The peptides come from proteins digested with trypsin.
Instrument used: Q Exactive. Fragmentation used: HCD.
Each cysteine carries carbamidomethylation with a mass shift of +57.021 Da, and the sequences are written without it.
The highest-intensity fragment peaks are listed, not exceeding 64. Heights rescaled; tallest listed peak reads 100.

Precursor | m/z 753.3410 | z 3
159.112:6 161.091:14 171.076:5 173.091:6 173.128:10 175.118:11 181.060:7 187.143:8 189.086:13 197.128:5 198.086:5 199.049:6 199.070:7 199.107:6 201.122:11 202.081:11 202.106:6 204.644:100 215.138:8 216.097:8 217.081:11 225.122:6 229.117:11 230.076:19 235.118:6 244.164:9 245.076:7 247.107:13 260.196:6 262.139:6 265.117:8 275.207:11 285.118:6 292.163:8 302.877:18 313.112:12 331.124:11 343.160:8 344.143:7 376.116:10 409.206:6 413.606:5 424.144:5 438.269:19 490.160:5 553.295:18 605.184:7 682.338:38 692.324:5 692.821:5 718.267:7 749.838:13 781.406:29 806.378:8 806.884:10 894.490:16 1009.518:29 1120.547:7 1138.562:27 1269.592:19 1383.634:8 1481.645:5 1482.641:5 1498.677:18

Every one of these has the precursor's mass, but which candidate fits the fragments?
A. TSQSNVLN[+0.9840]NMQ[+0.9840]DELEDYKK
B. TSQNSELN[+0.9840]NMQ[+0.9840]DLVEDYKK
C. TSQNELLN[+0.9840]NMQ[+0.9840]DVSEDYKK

Selected: B, TSQNSELN[+0.9840]NMQ[+0.9840]DLVEDYKK. Compare the matched b and y ions: 5 for A, 15 for B and 5 for C.

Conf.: very likely, 90%
Alternative assignments: TSQNSELNN[+0.9840]MQ[+0.9840]DLVEDYKK (long shot, 10%)
Peak labels (top candidate): {"y5": 682.338, "y8": 1009.518, "y6": 781.406, "y9": 1138.562, "y3": 438.269, "y10": 1269.592, "y12": 1498.677, "y4": 553.295, "y7": 894.490, "a2": 161.091, "b2": 189.086, "y12^2": 749.838, "internal NSE-H2O": 313.112, "y2": 275.207, "internal NSE": 331.124, "y13^2 isotope": 806.884, "internal MQ[+0.9840]D": 376.116, "internal LN[+0.9840]N": 343.160, "y11": 1383.634, "y13^2": 806.378, "y9-H2O": 1120.547, "internal VED": 344.143, "y12-NH3 isotope": 1482.641, "b2-H2O": 171.076, "y11^2 isotope": 692.821, "internal N[+0.9840]NMQ[+0.9840]": 490.160, "y11^2": 692.324, "y12-NH3": 1481.645}